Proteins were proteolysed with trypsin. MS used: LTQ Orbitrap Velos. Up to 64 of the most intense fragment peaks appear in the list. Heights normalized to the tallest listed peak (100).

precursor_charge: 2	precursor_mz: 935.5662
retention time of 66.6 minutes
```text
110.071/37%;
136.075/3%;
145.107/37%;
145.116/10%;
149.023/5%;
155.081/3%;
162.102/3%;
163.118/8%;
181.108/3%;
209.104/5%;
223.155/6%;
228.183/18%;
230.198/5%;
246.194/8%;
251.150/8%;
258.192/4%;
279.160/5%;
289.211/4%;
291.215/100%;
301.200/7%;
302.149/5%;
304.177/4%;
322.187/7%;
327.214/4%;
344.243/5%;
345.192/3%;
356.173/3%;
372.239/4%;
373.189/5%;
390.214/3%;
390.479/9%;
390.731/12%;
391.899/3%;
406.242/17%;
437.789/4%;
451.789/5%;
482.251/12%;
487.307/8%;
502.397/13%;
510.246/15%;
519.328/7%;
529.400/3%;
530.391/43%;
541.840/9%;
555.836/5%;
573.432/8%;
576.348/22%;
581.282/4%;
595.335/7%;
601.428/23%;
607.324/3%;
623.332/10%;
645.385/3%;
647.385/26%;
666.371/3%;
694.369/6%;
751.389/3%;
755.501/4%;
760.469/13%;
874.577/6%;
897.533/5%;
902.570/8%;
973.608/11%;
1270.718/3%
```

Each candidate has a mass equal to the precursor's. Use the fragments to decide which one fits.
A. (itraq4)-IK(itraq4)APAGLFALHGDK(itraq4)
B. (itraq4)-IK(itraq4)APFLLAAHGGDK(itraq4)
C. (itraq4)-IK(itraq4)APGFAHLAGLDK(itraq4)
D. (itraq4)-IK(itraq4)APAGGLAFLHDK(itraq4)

C, peptide (itraq4)-IK(itraq4)APGFAHLAGLDK(itraq4). How many b and y ions does each candidate match? 5 for A, 5 for B, 15 for C and 5 for D.

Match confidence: high, 99%
Explained peaks:
291.215 y1
530.391 b2
110.071 immonium H
647.385 y5
601.428 b3
576.348 y4
406.242 y2
510.246 int(PGFAH)
502.397 a2
760.469 y6
973.608 b7
623.332 int(PGFAHL)
251.150 int(HL)
487.307 b7^2+
902.570 b6
573.432 a3
322.187 int(AHL)
519.328 y3
874.577 a6
223.155 int(HL-CO)
897.533 y7
555.836 b8^2+
209.104 int(AH)
302.149 int(PGF)
230.198 a1
344.243 int(K(itraq4)A)
373.189 int(APGF)
258.192 b1
755.501 b5
155.081 int(PG)
181.108 int(AH-CO)
356.173 int(FAH)